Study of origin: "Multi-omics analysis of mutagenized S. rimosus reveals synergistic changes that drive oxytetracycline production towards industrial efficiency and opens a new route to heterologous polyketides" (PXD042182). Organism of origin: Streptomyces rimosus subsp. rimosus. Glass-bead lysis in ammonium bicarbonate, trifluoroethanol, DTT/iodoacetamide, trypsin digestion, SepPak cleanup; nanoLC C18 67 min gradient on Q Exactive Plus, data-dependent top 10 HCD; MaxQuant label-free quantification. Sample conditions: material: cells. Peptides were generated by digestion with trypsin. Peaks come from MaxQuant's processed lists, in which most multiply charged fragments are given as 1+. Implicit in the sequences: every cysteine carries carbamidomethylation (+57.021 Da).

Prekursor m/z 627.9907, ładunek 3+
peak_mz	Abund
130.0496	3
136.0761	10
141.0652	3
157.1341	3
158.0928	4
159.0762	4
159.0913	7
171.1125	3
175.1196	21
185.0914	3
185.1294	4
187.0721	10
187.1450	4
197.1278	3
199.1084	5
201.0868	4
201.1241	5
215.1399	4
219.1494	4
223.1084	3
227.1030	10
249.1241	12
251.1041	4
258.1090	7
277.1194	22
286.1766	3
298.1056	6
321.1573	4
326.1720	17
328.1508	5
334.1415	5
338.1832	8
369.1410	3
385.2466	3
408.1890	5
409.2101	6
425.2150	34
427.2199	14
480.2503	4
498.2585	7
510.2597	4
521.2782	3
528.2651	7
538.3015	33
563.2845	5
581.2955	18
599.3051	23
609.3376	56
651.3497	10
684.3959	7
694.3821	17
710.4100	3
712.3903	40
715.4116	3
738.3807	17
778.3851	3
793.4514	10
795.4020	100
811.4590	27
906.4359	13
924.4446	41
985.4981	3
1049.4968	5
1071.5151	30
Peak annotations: 136.0761 = imm(Y); 157.1341 = AL-CO internal; 158.0928 = y1-NH3+; 159.0762 = EG-CO internal; 171.1125 = a2+; 175.1196 = y1+; 185.1294 = AL internal; 187.0721 = EG internal; 199.1084 = b2+; 201.0868 = EA internal; 201.1241 = VT internal; 223.1084 = SY-CO internal; 227.1030 = PE internal; 249.1241 = FE-CO internal; 251.1041 = SY internal; 258.1090 = GEA internal; 277.1194 = FE internal; 286.1766 = TAL internal; 321.1573 = y2-NH3+; 326.1720 = PEV internal; 328.1508 = b3+; 334.1415 = FEG internal; 338.1832 = y2+; 385.2466 = VTAL internal; 408.1890 = y3-NH3+; 409.2101 = b4-H2O+; 425.2150 = y3+; 427.2199 = b4+; 498.2585 = PEVTA internal; 510.2597 = b5-H2O+; 521.2782 = y4-NH3+; 528.2651 = b5+; 538.3015 = y4+; 581.2955 = b6-H2O+; 599.3051 = b6+; 609.3376 = y5+; 684.3959 = a7+; 694.3821 = b7-H2O+; 712.3903 = b7+; 738.3807 = y6+; 793.4514 = b8-H2O+; 795.4020 = y7+; 811.4590 = b8+; 906.4359 = y8-H2O+; 924.4446 = y8+; 1071.5151 = y9+
Rank 1: TPEVTALVFEGEALSYR
Chance of being right: 99%
Elemental formula: C85H132N20O28
Precursor mass error: -0.9 ppm
Bond coverage: 15 of 16
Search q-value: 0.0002
Taxon: Streptomyces rimosus
Precursor neutral mass: 1880.950 Da
Order not fixed by the main ion series: T1-P2